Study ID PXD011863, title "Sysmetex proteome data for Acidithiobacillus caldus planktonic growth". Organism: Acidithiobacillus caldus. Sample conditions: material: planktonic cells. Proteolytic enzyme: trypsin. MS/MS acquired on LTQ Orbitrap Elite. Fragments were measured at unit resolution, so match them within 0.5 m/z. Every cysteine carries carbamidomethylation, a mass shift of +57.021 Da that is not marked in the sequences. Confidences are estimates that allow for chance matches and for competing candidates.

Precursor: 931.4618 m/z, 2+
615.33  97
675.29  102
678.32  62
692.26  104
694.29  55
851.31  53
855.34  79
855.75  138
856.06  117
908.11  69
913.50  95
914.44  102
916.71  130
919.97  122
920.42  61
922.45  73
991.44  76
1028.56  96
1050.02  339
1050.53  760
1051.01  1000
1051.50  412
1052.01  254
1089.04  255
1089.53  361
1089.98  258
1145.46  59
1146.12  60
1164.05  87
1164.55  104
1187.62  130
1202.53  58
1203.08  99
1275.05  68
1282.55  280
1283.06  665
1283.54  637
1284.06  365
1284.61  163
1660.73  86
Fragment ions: none
Ranked matches: unassigned
Precursor neutral mass: 1860.909 Da